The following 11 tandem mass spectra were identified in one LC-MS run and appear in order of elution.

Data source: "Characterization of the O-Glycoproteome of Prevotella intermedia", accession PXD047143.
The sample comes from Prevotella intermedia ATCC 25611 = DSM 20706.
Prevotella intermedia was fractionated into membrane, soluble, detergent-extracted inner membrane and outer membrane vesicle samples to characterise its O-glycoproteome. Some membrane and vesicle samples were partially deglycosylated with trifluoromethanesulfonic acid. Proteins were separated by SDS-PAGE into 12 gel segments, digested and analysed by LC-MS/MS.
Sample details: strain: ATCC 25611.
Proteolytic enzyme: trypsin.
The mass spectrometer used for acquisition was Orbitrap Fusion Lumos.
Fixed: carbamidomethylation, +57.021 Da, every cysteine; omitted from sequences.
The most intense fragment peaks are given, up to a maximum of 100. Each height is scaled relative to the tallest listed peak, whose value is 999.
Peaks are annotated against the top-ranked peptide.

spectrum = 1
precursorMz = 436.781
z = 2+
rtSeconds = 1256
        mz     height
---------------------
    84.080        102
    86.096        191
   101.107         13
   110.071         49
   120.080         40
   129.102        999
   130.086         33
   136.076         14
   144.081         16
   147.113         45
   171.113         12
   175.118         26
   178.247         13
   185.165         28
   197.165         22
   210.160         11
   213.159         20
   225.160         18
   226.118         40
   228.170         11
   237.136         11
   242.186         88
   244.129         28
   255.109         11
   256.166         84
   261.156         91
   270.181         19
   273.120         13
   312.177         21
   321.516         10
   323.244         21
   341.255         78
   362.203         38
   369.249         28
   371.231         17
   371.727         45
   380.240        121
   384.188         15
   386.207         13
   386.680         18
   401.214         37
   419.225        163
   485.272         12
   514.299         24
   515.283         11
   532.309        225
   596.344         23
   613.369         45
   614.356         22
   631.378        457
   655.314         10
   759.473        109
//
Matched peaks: 147.113 y1 +K, 261.156 y2 +N, 362.203 y3 +T, 419.225 y4 +G, 532.309 y5 +L, 631.378 y6 +V, 759.473 y7 +K, 380.240 y7^2, 242.186 b2 +IK, 341.255 b3 +V, 129.102 y1-H2O, 130.086 y1-NH3, 244.129 y2-NH3, 401.214 y4-H2O, 514.299 y5-H2O, 515.283 y5-NH3, 613.369 y6-H2O, 614.356 y6-NH3, 371.231 y7-H2O^2, 371.727 y7-NH3^2, 225.160 b2-NH3, 323.244 b3-H2O, 171.113 int. LG, 185.165 int. VL-CO, 213.159 int. VL, 228.170 int. KV, 255.109 int. GTN-H2O, 270.181 int. VLG, 273.120 int. GTN, 84.080 imm. K-NH3, 86.096 imm. L/I, 101.107 imm. K
What it could be:
1) IKVLGTNK	85%
2) LKVIGTNK	10%
I/L variants: identical fragment masses.
Chemical formula: C39H73N11O11; Backbone bonds with an ion: 7 of 7; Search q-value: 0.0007

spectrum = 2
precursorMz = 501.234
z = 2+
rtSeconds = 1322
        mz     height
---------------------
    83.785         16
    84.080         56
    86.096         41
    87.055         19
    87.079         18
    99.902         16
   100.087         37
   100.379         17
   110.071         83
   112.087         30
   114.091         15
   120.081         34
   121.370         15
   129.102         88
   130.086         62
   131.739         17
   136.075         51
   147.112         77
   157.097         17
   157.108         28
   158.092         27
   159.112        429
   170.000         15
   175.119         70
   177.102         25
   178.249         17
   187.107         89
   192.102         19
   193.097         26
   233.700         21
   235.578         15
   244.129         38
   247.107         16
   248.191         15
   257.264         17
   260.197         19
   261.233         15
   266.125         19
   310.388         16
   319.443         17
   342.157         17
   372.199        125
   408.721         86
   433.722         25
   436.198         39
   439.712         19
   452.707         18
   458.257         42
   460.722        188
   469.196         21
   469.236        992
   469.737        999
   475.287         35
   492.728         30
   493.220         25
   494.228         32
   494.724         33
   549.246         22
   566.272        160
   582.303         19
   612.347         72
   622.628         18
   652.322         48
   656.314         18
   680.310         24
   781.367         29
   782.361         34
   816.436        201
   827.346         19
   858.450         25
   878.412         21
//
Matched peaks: 175.119 y1 +R, 436.198 y3 +NM(+15.99), 566.272 b4, 680.310 b5 +N, 827.346 b6 +M(+15.99), 157.108 y1-H2O, 158.092 y1-NH3, 372.199 y3-CH4SO, 781.367 y6-CH4SO, 549.246 b4-NH3, 652.322 a5, 469.236 prec-CH4SO^2, 492.728 prec-NH3^2, 87.055 imm. N, 112.087 imm. R-NH3, 120.081 imm. F, 469.737 prec-CH4SO^2 iso1
What it could be:
1) RFFDNM(+15.99)R	90%
Chemical formula: C43H64N14O12S; Backbone bonds with an ion: 3 of 6; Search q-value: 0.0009

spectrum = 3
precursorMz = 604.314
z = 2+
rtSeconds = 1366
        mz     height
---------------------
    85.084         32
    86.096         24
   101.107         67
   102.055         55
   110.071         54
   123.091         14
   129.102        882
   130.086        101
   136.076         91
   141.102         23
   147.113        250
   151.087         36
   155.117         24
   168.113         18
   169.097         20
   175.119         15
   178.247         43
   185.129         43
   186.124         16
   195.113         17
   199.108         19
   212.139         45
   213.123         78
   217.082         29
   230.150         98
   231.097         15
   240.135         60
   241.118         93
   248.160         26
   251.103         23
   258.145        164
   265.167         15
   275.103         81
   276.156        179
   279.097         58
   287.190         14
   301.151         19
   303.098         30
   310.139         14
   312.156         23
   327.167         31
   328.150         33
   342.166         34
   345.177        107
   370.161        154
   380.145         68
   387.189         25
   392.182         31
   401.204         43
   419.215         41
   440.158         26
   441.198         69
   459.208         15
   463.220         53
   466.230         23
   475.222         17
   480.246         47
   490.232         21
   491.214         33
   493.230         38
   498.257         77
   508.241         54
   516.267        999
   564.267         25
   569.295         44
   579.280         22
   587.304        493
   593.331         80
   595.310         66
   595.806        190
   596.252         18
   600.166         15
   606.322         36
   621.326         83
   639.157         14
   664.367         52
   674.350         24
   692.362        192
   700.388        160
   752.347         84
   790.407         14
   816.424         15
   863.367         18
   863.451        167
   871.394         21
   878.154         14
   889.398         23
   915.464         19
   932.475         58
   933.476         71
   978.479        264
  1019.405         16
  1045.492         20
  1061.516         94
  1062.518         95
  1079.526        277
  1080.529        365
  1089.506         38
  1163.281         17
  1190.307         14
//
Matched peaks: 147.113 y1 +K, 276.156 y2 +E, 978.479 y8, 1079.526 y9 +T, 230.150 b2 +KT, 932.475 b8, 1061.516 b9 +E, 129.102 y1-H2O, 130.086 y1-NH3, 258.145 y2-H2O, 387.189 y3-H2O, 212.139 b2-H2O, 213.123 b2-NH3, 342.166 b3-NH3, 345.177 b6-NH3^2, 101.107 a1, 595.310 prec-H2O^2, 595.806 prec-NH3^2, 86.096 imm. L/I, 102.055 imm. E, 136.076 imm. Y, 1062.518 b9 iso1, 1080.529 y9 iso1
What it could be:
1) KTEYIAPEEK	90%
Chemical formula: C54H86N12O19; Backbone bonds with an ion: 4 of 9; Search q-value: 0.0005

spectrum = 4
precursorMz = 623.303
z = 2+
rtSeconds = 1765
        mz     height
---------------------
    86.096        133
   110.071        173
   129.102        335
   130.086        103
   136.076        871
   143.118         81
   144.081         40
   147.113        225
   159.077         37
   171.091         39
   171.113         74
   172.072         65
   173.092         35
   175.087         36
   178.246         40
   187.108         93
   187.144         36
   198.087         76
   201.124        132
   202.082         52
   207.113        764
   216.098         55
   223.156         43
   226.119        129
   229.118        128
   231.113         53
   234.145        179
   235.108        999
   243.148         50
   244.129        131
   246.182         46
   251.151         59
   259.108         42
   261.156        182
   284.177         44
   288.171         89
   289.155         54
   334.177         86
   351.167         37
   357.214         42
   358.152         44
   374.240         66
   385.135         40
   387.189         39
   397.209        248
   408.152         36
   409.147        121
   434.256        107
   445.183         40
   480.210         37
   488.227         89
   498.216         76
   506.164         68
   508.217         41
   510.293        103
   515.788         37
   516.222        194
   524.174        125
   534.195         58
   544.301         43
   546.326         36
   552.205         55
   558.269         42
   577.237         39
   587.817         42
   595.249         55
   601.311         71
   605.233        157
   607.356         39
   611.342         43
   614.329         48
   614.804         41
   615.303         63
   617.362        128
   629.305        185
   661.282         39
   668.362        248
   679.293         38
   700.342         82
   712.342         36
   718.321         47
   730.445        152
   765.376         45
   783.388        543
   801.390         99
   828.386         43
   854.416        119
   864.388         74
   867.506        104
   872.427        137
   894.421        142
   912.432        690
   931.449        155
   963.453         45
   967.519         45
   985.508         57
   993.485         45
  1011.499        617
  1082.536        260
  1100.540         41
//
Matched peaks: 147.113 y1 +K, 234.145 y2 +S, 397.209 y3 +Y, 510.293 y4 +L, 611.342 y5 +T, 668.362 y6 +G, 783.388 y7 +D, 912.432 y8 +E, 1011.499 y9 +V, 1082.536 y10 +A, 235.108 b2 +YA, 334.177 b3 +V, 129.102 y1-H2O, 130.086 y1-NH3, 765.376 y7-H2O, 894.421 y8-H2O, 993.485 y9-H2O, 207.113 a2, 143.118 int. AV-CO, 159.077 int. GT, 171.113 int. AV, 201.124 int. VE-CO, 229.118 int. VE, 387.189 int. DGTL, 86.096 imm. L/I, 136.076 imm. Y
What it could be:
1) YAVEDGTLYSK	99%
Chemical formula: C56H84N12O20; Backbone bonds with an ion: 10 of 10; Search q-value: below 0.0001

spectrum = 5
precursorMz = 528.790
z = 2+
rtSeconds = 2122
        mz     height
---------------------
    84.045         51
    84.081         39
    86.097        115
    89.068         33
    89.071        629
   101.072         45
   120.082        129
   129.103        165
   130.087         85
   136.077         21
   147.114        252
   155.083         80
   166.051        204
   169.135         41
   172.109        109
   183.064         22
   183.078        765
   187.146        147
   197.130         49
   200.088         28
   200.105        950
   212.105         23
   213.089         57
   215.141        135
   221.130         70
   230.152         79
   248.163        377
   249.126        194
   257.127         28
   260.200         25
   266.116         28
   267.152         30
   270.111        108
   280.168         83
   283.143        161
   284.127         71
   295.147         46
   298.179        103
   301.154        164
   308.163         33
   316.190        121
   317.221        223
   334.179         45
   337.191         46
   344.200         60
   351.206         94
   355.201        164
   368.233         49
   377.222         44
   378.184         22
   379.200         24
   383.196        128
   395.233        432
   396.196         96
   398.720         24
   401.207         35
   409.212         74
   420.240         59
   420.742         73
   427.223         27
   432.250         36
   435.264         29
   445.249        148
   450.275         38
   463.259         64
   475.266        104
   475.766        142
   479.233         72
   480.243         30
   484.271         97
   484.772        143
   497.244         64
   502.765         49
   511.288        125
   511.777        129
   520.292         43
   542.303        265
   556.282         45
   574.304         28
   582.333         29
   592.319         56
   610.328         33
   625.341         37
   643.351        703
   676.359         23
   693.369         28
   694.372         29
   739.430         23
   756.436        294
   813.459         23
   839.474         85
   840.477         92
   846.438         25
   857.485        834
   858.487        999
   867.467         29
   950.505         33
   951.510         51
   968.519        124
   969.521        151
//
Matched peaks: 147.114 y1 +K, 248.163 y2 +T, 395.233 y3 +F, 542.303 y4 +F, 643.351 y5 +T, 756.436 y6 +I, 857.485 y7 +T, 200.105 b2 +AQ, 301.154 b3 +T, 129.103 y1-H2O, 130.087 y1-NH3, 230.152 y2-H2O, 377.222 y3-H2O, 625.341 y5-H2O, 839.474 y7-H2O, 420.240 y7-H2O^2, 968.519 y8-NH3, 484.271 y8-H2O^2, 183.078 b2-NH3, 283.143 b3-H2O, 284.127 b3-NH3, 172.109 a2, 187.146 int. TI-CO, 197.130 int. TI-H2O, 215.141 int. TI, 221.130 int. TF-CO, 249.126 int. TF, 267.152 int. FF-CO, 295.147 int. FF, 298.179 int. TIT-H2O, 316.190 int. TIT, 378.184 int. TFF-H2O, 396.196 int. TFF, 463.259 int. TITF, 497.244 int. TFFT, 84.045 imm. Q-NH3, 84.081 imm. K-NH3, 86.097 imm. L/I, 101.072 imm. Q, 120.082 imm. F, 840.477 y7-H2O iso1, 969.521 y8-NH3 iso1
What it could be:
1) AQTITFFTK	99%
Chemical formula: C50H77N11O14; Backbone bonds with an ion: 7 of 8; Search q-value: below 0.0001

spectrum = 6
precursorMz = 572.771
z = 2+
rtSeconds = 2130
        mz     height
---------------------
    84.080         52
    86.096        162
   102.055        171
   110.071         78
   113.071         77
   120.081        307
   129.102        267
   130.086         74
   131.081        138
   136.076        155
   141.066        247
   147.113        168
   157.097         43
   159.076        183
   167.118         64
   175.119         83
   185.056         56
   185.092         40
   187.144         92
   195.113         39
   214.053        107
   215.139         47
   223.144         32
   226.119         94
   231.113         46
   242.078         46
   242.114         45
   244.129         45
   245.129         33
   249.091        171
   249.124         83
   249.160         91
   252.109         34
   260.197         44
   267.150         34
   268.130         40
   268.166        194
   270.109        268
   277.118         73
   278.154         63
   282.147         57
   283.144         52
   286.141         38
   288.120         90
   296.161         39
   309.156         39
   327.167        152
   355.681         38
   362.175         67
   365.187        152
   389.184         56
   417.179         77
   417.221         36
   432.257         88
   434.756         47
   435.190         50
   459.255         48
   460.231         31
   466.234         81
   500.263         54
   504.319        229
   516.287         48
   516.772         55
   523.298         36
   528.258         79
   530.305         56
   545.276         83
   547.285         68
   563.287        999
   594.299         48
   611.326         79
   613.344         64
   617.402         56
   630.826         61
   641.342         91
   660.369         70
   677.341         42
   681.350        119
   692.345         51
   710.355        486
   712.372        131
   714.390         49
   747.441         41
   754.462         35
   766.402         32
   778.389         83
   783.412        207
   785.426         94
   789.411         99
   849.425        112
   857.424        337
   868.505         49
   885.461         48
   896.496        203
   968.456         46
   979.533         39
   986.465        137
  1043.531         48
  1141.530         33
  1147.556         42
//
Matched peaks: 147.113 y1 +K, 278.154 y2 +M, 365.187 y3 +S, 466.234 y4 +T, 563.287 y5 +P, 282.147 y5^2, 710.355 y6 +F, 355.681 y6^2, 857.424 y7 +F, 986.465 y8 +E, 159.076 b2 +GT, 288.120 b3 +E, 435.190 b4 +F, 129.102 y1-H2O, 130.086 y1-NH3, 545.276 y5-H2O, 692.345 y6-H2O, 968.456 y8-H2O, 141.066 b2-H2O, 270.109 b3-H2O, 417.179 b4-H2O, 131.081 a2, 245.129 int. FP, 249.124 int. EF-CO, 268.130 int. PTS-H2O, 277.118 int. EF, 286.141 int. PTS, 84.080 imm. K-NH3, 102.055 imm. E, 120.081 imm. F
What it could be:
1) GTEFFPTSMK	99%
Chemical formula: C52H77N11O16S; Backbone bonds with an ion: 8 of 9; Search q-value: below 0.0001
Apparently also in the isolation window: LYNHIPFLK, 2+, precursor 572.83. Ions: 260.197 y2, 504.319 y4, 528.258 b4, 617.402 y5, 641.342 b5, 754.462 y6, 868.505 y7, 885.461 b7

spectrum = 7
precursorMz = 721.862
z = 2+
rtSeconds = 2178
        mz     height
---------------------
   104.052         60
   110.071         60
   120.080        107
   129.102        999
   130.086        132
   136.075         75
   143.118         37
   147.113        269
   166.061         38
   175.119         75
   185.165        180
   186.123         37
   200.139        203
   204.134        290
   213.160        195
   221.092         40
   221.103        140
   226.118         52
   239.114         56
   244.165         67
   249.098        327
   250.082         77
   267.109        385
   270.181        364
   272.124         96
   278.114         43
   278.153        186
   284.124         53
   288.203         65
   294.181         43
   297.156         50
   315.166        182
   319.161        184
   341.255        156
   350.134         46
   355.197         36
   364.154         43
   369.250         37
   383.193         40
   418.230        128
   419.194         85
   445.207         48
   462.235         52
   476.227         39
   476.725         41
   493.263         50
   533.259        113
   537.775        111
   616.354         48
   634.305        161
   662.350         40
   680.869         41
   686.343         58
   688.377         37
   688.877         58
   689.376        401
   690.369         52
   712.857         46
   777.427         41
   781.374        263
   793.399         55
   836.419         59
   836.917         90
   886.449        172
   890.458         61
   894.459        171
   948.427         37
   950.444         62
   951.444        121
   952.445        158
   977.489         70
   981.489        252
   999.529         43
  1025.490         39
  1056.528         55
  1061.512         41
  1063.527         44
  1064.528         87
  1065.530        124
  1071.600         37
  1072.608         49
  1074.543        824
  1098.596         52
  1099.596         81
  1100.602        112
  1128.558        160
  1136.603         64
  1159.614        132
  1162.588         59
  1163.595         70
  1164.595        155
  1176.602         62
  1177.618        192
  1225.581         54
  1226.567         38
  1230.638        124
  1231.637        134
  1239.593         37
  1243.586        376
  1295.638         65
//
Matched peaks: 147.113 y1 +K, 204.134 y2 +G, 319.161 y3 +D, 418.230 y4 +V, 533.259 y5 +D, 634.305 y6 +T, 781.374 y7 +F, 894.459 y8 +L, 981.489 y9 +S, 1128.558 y10 +F, 1243.586 y11 +D, 686.343 y12^2 +K, 200.139 b2 +AK, 315.166 b3 +D, 462.235 b4 +F, 662.350 b6 +SL, 1025.490 b9 +FTD, 1239.593 b11 +VD, 129.102 y1-H2O, 130.086 y1-NH3, 186.123 y2-H2O, 1225.581 y11-H2O, 1226.567 y11-NH3, 297.156 b3-H2O, 445.207 b4-NH3, 712.857 prec-H2O^2, 272.124 int. VDG, 350.134 int. DFS, 364.154 int. FTD, 120.080 imm. F
What it could be:
1) AKDFSLFTDVDGK	99%
Chemical formula: C65H99N15O22; Backbone bonds with an ion: 12 of 12; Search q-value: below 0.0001

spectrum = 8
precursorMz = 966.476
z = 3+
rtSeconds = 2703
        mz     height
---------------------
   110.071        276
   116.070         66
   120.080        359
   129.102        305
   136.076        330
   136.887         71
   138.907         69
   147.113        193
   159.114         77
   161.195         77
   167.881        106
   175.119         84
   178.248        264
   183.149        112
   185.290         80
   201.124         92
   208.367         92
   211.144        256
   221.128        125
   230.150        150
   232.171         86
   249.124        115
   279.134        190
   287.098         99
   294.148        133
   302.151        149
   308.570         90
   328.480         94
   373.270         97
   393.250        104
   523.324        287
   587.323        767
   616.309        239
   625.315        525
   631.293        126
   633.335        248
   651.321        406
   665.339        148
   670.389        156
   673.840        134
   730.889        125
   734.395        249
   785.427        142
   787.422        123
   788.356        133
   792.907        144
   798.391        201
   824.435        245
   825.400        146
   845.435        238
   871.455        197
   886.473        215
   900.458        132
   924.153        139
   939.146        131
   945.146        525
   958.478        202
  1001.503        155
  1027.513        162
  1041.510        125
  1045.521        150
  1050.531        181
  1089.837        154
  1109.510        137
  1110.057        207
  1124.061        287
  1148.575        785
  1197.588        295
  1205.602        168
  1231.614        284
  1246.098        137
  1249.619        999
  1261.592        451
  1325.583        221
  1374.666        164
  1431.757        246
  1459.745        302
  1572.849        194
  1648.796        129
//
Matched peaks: 147.113 y1 +K, 294.148 y2 +M(+15.99), 651.321 y5 +PM(+15.99)L, 798.391 y6 +F, 1109.510 y9 +SSH, 1325.583 y11 +SE, 1648.796 y14 +PLL, 845.435 y22^3, 249.124 b2 +FT, 633.335 b5 +DIR, 1148.575 b10, 1249.619 b11 +T, 625.315 b11^2, 673.840 b12^2 +P, 1459.745 b13 +L, 1572.849 b14 +L, 1050.531 b19^2, 1124.061 b20^2 +F, 1246.098 b22^2 +PM(+15.99), 129.102 y1-H2O, 230.150 y2-CH4SO, 587.323 y5-CH4SO, 734.395 y6-CH4SO, 871.455 y7-CH4SO, 958.478 y8-CH4SO, 1261.592 y11-CH4SO, 1374.666 y12-CH4SO, 616.309 b5-NH3, 1231.614 b11-H2O, 1041.510 b19-H2O^2, 221.128 a2, 1431.757 a13, 945.146 prec-CH4SO^3, 183.149 int. PL-CO, 201.124 int. LS, 211.144 int. PL, 302.151 int. PGF, 110.071 imm. H, 120.080 imm. F
What it could be:
1) FTDIRPGFVDTPLLSESSHFPM(+15.99)LM(+15.99)K	98%
Chemical formula: C131H201N31O39S2; Backbone bonds with an ion: 14 of 24; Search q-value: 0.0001

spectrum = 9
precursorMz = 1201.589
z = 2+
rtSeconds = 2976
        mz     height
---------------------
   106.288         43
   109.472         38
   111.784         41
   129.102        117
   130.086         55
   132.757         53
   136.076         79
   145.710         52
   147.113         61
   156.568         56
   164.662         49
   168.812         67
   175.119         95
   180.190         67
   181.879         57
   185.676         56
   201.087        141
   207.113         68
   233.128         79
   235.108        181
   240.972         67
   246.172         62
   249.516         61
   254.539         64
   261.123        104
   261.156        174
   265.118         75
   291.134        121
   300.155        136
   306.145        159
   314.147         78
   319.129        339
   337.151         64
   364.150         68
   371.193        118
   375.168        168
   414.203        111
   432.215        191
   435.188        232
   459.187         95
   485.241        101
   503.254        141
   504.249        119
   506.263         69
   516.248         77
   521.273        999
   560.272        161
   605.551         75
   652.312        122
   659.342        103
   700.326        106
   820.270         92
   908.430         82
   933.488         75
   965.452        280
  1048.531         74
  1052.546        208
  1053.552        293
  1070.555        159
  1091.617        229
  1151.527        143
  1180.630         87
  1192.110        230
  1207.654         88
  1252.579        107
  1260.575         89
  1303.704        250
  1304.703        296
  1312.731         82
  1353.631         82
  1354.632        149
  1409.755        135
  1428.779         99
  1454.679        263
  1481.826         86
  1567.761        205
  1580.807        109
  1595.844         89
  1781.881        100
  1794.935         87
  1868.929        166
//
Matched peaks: 147.113 y1 +K, 261.156 y2 +N, 521.273 y4 +PY, 652.312 y5 +M, 908.430 y7 +QQ, 965.452 y8 +G, 1151.527 y9 +W, 1252.579 y10 +T, 1353.631 y11 +T, 1454.679 y12 +T, 1567.761 y13 +L, 1781.881 y15 +TL, 1868.929 y16 +S, 235.108 b2 +YA, 306.145 b3 +A, 435.188 b4 +E, 129.102 y1-H2O, 130.086 y1-NH3, 504.249 y4-NH3, 516.248 b5-H2O, 207.113 a2, 300.155 int. AEV, 314.147 int. GQQ, 371.193 int. AAEV, 375.168 int. PYN, 136.076 imm. Y
What it could be:
1) YAAEVSTLLTTTWGQQMPYNK	99%
Chemical formula: C108H164N26O34S; Backbone bonds with an ion: 16 of 20; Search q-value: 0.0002

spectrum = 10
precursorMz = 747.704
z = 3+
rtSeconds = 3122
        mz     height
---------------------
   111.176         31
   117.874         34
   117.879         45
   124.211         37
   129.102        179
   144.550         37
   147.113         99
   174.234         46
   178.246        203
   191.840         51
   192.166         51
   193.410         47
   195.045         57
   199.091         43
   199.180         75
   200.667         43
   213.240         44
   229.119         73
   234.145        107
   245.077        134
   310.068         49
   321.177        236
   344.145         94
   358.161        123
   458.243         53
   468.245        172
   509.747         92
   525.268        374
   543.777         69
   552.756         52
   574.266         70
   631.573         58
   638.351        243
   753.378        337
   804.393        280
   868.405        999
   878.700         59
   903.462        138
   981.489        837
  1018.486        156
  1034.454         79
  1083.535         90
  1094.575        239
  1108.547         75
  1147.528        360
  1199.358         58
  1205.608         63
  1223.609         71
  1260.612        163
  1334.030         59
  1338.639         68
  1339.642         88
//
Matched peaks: 147.113 y1 +K, 234.145 y2 +S, 321.177 y3 +S, 468.245 y4 +F, 525.268 y5 +G, 638.351 y6 +L, 753.378 y7 +D, 868.405 y8 +D, 981.489 y9 +L, 1094.575 y10 +L, 1223.609 y11 +E, 1338.639 y12 +D, 804.393 b8, 903.462 b9 +V, 1018.486 b10 +D, 509.747 b10^2, 1147.528 b11 +E, 574.266 b11^2, 1260.612 b12 +L, 129.102 y1-H2O, 1205.608 y11-H2O, 1083.535 b11-CH4SO, 229.119 int. LD, 245.077 int. DE, 344.145 int. VDE, 358.161 int. DEL, 1339.642 y12 iso1
What it could be:
1) IKEM(+15.99)AGSAVDELLDDLGFSSK	99%
Chemical formula: C96H157N23O36S; Backbone bonds with an ion: 13 of 20; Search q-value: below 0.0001

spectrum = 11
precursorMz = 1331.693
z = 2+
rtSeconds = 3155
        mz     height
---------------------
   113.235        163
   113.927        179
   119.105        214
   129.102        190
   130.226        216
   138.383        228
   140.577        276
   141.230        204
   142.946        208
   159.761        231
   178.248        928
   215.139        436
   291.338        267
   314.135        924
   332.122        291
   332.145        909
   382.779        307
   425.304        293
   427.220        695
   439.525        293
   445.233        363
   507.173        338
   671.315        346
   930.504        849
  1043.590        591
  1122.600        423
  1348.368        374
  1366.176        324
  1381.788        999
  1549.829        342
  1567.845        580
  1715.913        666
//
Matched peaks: 930.504 y7, 1043.590 y8 +L, 1381.788 y11 +PIQ, 1567.845 y13 +GE, 332.145 b3 +TET, 445.233 b4 +L, 129.102 y1-H2O, 1549.829 y13-H2O, 314.135 b3-H2O, 427.220 b4-H2O, 215.139 int. TL
What it could be:
1) TETLIENFFGEPIQLHQEYLLK	90%
Chemical formula: C124H188N28O37; Backbone bonds with an ion: 6 of 21; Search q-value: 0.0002